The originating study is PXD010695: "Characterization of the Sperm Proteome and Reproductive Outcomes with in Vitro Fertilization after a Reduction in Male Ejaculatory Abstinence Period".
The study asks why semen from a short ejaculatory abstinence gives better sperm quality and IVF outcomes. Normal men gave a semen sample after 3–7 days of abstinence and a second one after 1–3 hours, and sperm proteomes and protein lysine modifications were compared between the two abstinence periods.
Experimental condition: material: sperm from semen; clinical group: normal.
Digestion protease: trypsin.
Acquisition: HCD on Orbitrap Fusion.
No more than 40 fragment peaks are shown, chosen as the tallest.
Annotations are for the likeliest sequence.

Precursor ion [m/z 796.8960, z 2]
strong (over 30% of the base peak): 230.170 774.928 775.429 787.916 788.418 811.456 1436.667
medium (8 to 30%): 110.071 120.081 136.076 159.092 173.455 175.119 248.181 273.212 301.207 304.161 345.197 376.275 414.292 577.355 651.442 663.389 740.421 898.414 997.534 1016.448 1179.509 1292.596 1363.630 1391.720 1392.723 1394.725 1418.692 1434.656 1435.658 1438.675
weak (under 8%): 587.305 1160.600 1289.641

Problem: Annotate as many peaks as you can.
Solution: 175.119 = y1 +R, 304.161 = y2 +E, 1016.448 = y7, 1179.509 = y8 +Y, 1292.596 = y9 +I, 301.207 = b1 +(tmt)-A, 414.292 = b2 +I, 577.355 = b3 +Y, 740.421 = b4 +Y, 811.456 = b5 +A, 997.534 = b6 +W, 1160.600 = b7 +Y, 1289.641 = b8 +E, 1418.692 = b9 +E, 273.212 = a1, 136.076 = immonium Y, 159.092 = immonium W, 230.170 = whole tag

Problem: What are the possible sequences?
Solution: (tmt)-AIYYAWYEER, 90%

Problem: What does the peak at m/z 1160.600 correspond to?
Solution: That's b7 at m/z 1160.600, in other words the first 7 residues (AIYYAWY), charge 1+.

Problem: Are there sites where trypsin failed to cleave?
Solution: It has none.